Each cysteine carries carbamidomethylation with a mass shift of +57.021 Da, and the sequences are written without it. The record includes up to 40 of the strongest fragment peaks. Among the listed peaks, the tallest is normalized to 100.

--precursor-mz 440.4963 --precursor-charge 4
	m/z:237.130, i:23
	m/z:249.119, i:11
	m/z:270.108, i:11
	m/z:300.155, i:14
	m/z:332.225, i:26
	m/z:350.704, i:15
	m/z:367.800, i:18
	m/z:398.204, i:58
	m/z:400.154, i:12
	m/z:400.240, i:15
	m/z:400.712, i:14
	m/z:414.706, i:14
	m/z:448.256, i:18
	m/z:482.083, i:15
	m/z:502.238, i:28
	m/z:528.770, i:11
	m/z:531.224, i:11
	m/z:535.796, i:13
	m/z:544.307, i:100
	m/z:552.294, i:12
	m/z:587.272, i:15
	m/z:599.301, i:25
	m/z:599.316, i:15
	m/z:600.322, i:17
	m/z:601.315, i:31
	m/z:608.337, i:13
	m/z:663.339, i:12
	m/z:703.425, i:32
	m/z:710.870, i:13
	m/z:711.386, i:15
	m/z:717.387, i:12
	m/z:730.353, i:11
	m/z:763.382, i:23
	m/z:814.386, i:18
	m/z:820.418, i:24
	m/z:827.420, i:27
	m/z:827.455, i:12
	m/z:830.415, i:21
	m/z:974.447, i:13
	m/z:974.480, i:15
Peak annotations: 270.108 is int(PDG) | 332.225 is y3 | 398.204 is int(PDGK) | 528.770 is y9++ | 544.307 is y5 | 599.301 is int(PQVHH) | 608.337 is b10++ | 703.425 is b6 | 710.870 is y12++ | 820.418 is y7
Best match: IKPQVHHVEFPDGKK 75%
Measured neutral mass: 1757.956 Da

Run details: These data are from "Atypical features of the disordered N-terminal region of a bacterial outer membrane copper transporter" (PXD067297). The sample material stems from Caulobacter vibrioides NA1000. Recorded for this sample: strain: NA1000; medium: PYE. Protein digestion was performed with trypsin. Instrument for these spectra: timsTOF Pro.